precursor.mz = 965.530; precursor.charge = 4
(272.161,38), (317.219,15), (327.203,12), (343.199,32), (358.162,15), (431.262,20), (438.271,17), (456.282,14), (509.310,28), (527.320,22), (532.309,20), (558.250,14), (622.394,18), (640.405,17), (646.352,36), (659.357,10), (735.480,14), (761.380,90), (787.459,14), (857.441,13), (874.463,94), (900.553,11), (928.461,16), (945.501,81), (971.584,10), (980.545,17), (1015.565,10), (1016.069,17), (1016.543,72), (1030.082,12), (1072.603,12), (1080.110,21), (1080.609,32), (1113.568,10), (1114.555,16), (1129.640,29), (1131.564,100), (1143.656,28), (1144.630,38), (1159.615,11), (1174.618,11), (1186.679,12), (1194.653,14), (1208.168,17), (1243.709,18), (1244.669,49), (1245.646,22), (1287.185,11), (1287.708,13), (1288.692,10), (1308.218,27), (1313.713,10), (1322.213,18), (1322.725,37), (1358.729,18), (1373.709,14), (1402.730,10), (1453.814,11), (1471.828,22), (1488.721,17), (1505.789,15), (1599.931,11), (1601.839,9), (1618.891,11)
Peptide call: TVAALALLFAIHSYKPAPFFVLDEIDAALDNTNIGK [99%]
Modifications: none
Matched intensity: 66%
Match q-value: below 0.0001
Organism: Homo sapiens
Identified fragments: {"b3": 272.161, "y3": 317.219, "internal AALA": 327.203, "b4": 343.199, "internal LDE": 358.162, "y4": 431.262, "b5-H2O": 438.271, "b5": 456.282, "b6-H2O": 509.310, "b6": 527.320, "y5": 532.309, "b7-H2O": 622.394, "b7": 640.405, "y6": 646.352, "internal PAPFFV": 659.357, "b8-H2O": 735.480, "y7": 761.380, "y8-NH3": 857.441, "y8": 874.463, "b9": 900.553, "y9": 945.501, "b10": 971.584, "y10": 1016.543, "b20++": 1080.110, "b20++ M+1": 1080.609, "b21++": 1129.640, "y11": 1131.564, "b23++": 1243.709, "b24++": 1308.218, "b14-H2O": 1453.814, "b14": 1471.828, "y14": 1488.721, "b15": 1599.931, "y29-NH3++": 1601.839}

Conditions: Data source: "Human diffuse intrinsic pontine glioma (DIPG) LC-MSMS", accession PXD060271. Material from Homo sapiens was analysed. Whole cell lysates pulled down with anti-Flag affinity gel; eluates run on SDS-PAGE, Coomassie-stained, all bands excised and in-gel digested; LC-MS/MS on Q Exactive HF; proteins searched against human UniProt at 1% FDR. The enzyme used for digestion was trypsin. Recorded with HCD fragmentation (instrument: Q Exactive HF).